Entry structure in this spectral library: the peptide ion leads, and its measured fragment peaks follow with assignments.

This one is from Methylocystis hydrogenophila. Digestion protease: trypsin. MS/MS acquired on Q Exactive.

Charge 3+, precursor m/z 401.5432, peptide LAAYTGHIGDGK
84.0451 69
84.0814 168 imm(K-NH3)
86.0971 999 imm(L/I)
101.0714 52
102.0554 78
110.0718 67 imm(H)
115.0869 73 internal AA-CO
124.0395 60
129.0660 33
129.1024 300 y_1-H2O
130.0863 92 y_1-NH3
136.0757 350 imm(Y)
141.0659 274 internal TG-H2O
143.0817 49 internal AA
143.1180 78 internal IG-CO
147.1128 166 y_1
157.0977 45
157.1337 289 a_2
159.0765 409 internal TG
171.1130 60 internal IG
173.1286 73
175.1190 106
185.1286 170 b_2
186.0879 40
187.0715 241
197.1287 45
201.1241 34
204.1344 159 y_2
207.1128 202 internal AY-CO
228.1347 39
234.1445 36
235.1075 58 internal AY
237.1226 35
244.0929 82
260.1965 82
296.1349 44 internal TGH
313.6672 34 y_6++
337.2165 33
342.1780 41 y_7++
356.1906 41
376.1823 87 y_4
383.7089 36
392.2192 85
392.6958 54
395.2026 61
445.2762 235
446.2880 54
474.2325 88 y_9++
489.2669 60 y_5
509.7526 57 y_10++
558.3632 41
559.3145 36
574.3577 68
602.3558 39
615.3828 504
626.3265 37 y_6
645.3560 69
673.4230 38
677.2896 51
683.3447 98 y_7
687.3784 58
688.3822 87
730.4481 57
784.3942 157 y_8
Confidence: 99%

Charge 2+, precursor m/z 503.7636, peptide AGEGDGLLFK
70.0659 90
72.0817 60
84.0451 173 imm(E-H2O)
84.0814 103 imm(K-NH3)
86.0971 195 imm(L/I)
88.0400 17 imm(D)
101.0714 317 a_2
102.0554 828 imm(E)
120.0811 62 imm(F)
129.0660 903 b_2
129.1023 143 y_1-H2O
130.0503 69
130.0863 146 y_1-NH3
141.0658 136
147.1127 428 y_1
159.0764 248 internal GE-CO
169.0612 47 internal GE-H2O
170.0449 32
171.1493 49
175.1188 17
187.0714 488 internal GE
217.1341 43
230.1129 67 a_3
244.0930 84 internal GEG
258.1083 138 b_3
261.1598 32 internal LF
276.1706 61 y_2-H2O
284.0876 54
284.1961 62 internal GLL
286.1394 59 internal DGL
294.1810 587 y_2
297.1554 34
315.1335 20 b_4
315.1661 48
341.1096 146
343.1622 72 internal GDGL
405.2170 82
407.2656 380 y_3
408.1884 40
426.1979 119
428.2503 61
450.7284 46
454.1926 165
456.2449 66
459.2384 86 y_9-H2O++
469.1675 17 b_6-H2O
472.2062 20
494.7562 41 p-H2O++
520.3499 41 y_4
565.3118 66
567.2778 54
575.3161 32
577.3711 335 y_5
582.2509 17 b_7-H2O
603.3166 38
642.3103 17
692.3991 176 y_6
712.3763 47
749.4188 999 y_7
809.4312 76
860.4506 113 y_8-H2O
878.4630 205 y_8
917.4738 49 y_9-H2O
935.4831 380 y_9
Confidence: 99%